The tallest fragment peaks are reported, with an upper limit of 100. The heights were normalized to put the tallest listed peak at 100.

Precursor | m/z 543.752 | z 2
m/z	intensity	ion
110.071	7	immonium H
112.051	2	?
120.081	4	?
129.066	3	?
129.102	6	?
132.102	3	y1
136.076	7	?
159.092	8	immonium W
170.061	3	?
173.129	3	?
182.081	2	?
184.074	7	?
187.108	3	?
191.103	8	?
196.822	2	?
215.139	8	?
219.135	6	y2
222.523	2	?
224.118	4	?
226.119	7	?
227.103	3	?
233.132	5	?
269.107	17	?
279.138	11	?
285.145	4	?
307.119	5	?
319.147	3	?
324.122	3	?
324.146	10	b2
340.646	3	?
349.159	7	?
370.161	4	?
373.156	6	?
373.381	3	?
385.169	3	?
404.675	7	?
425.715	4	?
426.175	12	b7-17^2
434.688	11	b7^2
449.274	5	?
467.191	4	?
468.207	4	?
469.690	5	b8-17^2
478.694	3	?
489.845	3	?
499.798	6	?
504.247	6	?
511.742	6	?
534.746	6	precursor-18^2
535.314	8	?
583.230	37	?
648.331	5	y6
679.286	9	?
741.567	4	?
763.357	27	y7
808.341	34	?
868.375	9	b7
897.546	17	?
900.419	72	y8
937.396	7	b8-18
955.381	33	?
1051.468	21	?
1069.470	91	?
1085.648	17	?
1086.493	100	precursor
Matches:
  WHDRSADSL	0.99
Mods: none; Chemical formula: C46H67N15O16; Share of listed intensity explained: 38%; Protein match: Nesprin-1 (SYNE1, Q8NF91); Protein positions: 8240-8248; Organism: Homo sapiens; Stretches of unproven order: R4-D7

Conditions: The biological material was derived from Homo sapiens. Sample details: material: primary tumor tissue (colon); clinical group: colorectal adenocarcinoma; extract: HLA class I peptides (W6/32 immunoprecipitation). No protease was used to prepare these peptides. The mass spectrometer was Orbitrap Ascend.